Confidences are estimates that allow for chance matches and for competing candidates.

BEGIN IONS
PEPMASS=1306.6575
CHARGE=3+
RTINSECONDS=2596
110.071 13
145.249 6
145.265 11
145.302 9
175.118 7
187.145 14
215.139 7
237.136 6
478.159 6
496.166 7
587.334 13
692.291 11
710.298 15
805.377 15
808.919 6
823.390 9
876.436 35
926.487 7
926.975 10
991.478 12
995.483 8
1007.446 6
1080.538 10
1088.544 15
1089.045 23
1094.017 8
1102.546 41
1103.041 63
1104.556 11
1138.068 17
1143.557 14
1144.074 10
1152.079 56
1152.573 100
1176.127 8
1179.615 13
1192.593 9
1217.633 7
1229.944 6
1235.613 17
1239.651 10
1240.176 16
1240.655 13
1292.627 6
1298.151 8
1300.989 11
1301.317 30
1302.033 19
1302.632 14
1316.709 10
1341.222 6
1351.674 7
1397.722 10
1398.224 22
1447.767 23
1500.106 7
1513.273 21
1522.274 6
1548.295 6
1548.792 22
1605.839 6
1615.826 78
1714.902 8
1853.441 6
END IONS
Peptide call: TIEN[Ammonia-loss]GPDLAMVNSDKGITNLHVPSDVIIDASMPAMIR (prob. 0.35); else something unlisted (prob. 0.65)
Peak identities: imm H 110.071; y1+ 175.118; a2+ 187.145; b2+ 215.139; int. HV 237.136; y5+ 587.334; b7-H2O+ 692.291; b7+ 710.298; b8-H2O+ 805.377; b8+ 823.390; y8+ 876.436; y17++ 926.487; y9+ 991.478; b10-H2O+ 1007.446; b21-NH3++ 1094.017; b21++ 1102.546; b21++ iso1 1103.041; y10+ 1104.556; b22-NH3++ 1143.557; b22++ 1152.079; b22++ iso1 1152.573; y11+ 1217.633; b24-NH3++ 1235.613; y23++ 1239.651; b25-H2O++ 1292.627; precursor-NH3+++ 1300.989; precursor-NH3+++ iso1 1301.317; y12+ 1316.709; y26++ 1397.722; y26++ iso1 1398.224; b29-NH3++ 1513.273; y29++ 1548.295; b30-NH3++ 1548.792; y15+ 1615.826; y16+ 1714.902

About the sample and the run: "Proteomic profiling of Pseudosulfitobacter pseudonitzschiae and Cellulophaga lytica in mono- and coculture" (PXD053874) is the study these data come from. Species listed for the study: Cellulophaga lytica and Pseudosulfitobacter pseudonitzschiae. Proteins were digested with trypsin. Instrument = Orbitrap Exploris 480; fragmentation = HCD.